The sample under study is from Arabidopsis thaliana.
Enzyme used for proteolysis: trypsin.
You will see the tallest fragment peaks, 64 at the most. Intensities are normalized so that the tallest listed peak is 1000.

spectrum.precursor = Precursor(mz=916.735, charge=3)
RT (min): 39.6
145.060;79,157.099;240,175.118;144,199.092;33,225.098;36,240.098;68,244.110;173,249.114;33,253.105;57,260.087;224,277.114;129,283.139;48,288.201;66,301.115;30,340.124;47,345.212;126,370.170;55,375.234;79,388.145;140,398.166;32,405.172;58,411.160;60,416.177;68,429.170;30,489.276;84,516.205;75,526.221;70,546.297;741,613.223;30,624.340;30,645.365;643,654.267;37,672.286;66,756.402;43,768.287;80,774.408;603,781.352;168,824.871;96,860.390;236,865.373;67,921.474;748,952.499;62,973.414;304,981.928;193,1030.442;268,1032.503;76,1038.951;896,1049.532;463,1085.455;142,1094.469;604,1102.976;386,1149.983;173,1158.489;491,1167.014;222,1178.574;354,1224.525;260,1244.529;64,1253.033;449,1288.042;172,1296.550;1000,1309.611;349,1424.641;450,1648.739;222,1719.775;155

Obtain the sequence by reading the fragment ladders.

For the precursor at m/z 916.735 in charge state 3+, the neutral mass is 2747.183 Da.

y series | from C-terminus | start H2O + H+ (19.018):
y1 175.118: +156.100 = R
y2 288.201: +113.083 = L/I
y3 375.234: +87.033 = S
y4 489.276: +114.042 = N
y5 546.297: +57.021 = G
y6 645.365: +99.068 = V
y7 774.408: +129.043 = E
y8 921.474: +147.066 = F
y9 1049.532: +128.058 = Q
y10 1178.574: +129.042 = E
y11 1309.611: +131.037 = M
y12 1424.641: +115.030 = D
y14 1648.739: +224.098 = maybe H + S; order not shown
y15 1719.775: +71.036 = A
Beyond the last y ion, up to the whole peptide (MH+): 1028.42 = a gap, not read here

For the b series, read from the N-terminus and start from a proton (1.007):
b? 157.099: +156.092 = maybe R, or G + V; order not shown
b? 416.177: +259.078 = a gap, not read here
b? 672.286: +256.109 = a gap consistent with Q + Q

Between the cleavages of b 672.286 and y 1719.775, by the precursor mass: 357.14 = a gap, not read here

From these steps alone: [156.092][259.078][256.109][357.14]A[224.098]DMEQFEVGNSLR. Each L may be isoleucine.

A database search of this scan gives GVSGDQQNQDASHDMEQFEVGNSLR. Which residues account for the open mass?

GV accounts for the 156.092 gap (calc. 156.090).
SGD accounts for the 259.078 gap (calc. 259.080).
QQ accounts for the 256.109 gap (calc. 256.117).
NQD accounts for the 357.14 gap (calc. 357.128).
SH accounts for the 224.098 gap (calc. 224.091).
Total: 2747.184 Da calculated, 2747.183 Da from the precursor.

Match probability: 0.99
Annotated peaks: {"145.060": "int(SG)", "157.099": "b2", "175.118": "y1", "225.098": "int(SH)", "260.087": "int(SGD)", "283.139": "b4-H2O", "288.201": "y2", "301.115": "int(GDQ)", "340.124": "int(SHD)", "375.234": "y3", "388.145": "int(SGDQ)", "398.166": "b5-H2O", "405.172": "int(EQF)", "411.160": "int(DASH)", "416.177": "b5", "429.170": "int(GDQQ)", "489.276": "y4", "526.221": "b6-H2O", "546.297": "y5", "645.365": "y6", "654.267": "b13-NH3^2", "672.286": "b7", "756.402": "y7-H2O", "774.408": "y7", "781.352": "y13^2", "824.871": "y14^2", "860.390": "y15^2", "921.474": "y8", "973.414": "y17-NH3^2", "981.928": "y17^2", "1030.442": "y18-NH3^2", "1032.503": "y9-NH3", "1038.951": "y18^2", "1049.532": "y9", "1094.469": "y19-NH3^2", "1102.976": "y19^2", "1158.489": "y20-NH3^2", "1167.014": "y20^2", "1178.574": "y10", "1224.525": "y21^2", "1244.529": "y22-NH3^2", "1253.033": "y22^2", "1288.042": "y23-NH3^2", "1296.550": "y23^2", "1309.611": "y11", "1424.641": "y12", "1648.739": "y14", "1719.775": "y15"}